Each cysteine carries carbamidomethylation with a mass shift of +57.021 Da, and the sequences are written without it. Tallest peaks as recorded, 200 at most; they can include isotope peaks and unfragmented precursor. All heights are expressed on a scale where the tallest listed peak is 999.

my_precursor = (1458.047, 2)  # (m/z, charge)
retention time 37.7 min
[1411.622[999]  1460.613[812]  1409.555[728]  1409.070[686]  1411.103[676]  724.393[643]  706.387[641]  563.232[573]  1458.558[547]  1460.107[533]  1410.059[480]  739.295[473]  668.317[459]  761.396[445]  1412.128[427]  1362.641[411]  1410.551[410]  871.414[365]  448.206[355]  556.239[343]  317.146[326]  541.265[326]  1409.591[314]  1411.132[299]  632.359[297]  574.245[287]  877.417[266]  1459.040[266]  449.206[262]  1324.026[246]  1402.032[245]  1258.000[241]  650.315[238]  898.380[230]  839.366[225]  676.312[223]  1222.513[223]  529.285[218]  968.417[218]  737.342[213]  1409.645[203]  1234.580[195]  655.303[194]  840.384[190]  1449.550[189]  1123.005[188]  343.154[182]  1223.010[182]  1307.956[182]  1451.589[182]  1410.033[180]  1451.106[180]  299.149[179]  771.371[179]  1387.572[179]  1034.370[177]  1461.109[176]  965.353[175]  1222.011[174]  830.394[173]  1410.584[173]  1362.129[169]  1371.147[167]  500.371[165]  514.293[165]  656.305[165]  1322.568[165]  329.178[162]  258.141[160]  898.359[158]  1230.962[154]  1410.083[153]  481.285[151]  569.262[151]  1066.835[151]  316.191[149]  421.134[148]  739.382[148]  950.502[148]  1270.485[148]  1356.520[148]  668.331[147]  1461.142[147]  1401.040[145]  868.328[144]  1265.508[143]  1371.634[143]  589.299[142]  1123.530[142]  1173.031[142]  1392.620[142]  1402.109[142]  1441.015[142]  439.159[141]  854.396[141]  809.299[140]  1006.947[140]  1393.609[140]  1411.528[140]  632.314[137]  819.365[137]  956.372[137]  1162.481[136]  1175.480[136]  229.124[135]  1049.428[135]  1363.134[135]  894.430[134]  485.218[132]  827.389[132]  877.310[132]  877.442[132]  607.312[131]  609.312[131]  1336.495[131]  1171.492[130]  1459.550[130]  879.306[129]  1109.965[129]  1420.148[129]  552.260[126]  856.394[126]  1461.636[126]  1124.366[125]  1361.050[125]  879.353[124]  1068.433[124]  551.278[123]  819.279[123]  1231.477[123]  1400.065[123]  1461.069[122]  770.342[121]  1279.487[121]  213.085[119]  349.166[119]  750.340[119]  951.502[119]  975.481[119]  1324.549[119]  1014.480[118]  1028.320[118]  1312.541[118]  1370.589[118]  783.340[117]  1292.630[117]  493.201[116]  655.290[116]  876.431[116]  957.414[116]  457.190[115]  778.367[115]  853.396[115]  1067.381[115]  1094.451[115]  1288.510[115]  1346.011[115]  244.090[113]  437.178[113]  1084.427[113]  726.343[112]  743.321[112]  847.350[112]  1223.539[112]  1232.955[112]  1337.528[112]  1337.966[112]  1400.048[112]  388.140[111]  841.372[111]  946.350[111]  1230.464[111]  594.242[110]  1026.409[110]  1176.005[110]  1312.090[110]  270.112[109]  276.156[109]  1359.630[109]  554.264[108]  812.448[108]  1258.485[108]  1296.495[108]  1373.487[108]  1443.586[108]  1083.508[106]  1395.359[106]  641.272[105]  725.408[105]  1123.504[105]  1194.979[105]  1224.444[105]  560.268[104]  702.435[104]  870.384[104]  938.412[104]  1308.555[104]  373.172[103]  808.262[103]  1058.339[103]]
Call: GDAPDLVDDGEDES[Phospho]AEHDEYIDGDEK (highly likely, 90%)
Elemental formula: C115H168N29O58P
Backbone bonds with an ion: 13 of 25
Source protein: Spliceosome-associated protein CWC27 homolog (CWC27, Q6UX04)
Position in protein: 253-278
Residues the ladder does not order: G1-A3, P4-D5, G10-E11, D12-D18, G23-D24, E25-K26
Matched peaks: y2 (276.156) | y4 (448.206) | y5 (563.232) | y6 (676.312) | y7 (839.366) | y8 (968.417) | y21^2+ (1230.464) | y23^2+ (1336.495) | b3 (244.090) | b6 (569.262) | b7 (668.331) | b8 (783.340) | b9 (898.380) | b11 (1084.427) | y2-H2O (258.141) | y3-H2O (373.172) | y22-NH3^2+ (1279.487) | b7-H2O (650.315) | b18-H2O^2+ (965.353) | a6 (541.265) | a9 (870.384) | parent-H3PO4^2+ (1409.070) | parent-NH3^2+ (1449.550) | y21^2+ isotope (1230.962)

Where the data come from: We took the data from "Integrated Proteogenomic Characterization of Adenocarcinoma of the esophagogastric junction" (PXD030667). Species sampled: Homo sapiens. Digestion was done with trypsin. Instrument: autoflex.